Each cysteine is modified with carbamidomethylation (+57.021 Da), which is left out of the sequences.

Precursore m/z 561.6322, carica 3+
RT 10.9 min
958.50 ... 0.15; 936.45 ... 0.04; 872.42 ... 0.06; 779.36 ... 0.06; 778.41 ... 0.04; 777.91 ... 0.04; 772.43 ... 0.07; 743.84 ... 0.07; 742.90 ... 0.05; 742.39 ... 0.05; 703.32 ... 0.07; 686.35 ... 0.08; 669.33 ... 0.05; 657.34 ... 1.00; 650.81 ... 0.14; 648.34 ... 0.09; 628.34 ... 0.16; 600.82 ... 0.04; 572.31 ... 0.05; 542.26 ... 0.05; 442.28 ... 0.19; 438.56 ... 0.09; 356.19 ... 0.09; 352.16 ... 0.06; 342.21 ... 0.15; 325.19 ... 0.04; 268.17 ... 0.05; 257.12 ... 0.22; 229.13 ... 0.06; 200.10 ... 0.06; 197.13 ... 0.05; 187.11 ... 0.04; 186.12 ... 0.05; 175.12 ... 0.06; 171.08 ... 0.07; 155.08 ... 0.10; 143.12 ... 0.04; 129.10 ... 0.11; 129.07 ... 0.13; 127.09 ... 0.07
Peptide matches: unassigned
Neutral mass: 1681.875 Da

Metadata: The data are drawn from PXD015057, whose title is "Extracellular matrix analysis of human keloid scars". The sample is from Homo sapiens. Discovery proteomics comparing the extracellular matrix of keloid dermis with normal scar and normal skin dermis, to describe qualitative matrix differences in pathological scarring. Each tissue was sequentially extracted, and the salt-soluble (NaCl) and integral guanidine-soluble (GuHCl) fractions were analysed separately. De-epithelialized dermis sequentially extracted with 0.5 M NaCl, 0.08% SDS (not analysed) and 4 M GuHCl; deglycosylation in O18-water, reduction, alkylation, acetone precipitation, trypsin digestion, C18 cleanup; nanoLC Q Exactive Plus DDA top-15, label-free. Conditions of this sample: material: dermis (de-epithelialized skin); extract: 4 M guanidine hydrochloride (integral ECM fraction). The digestion used trypsin.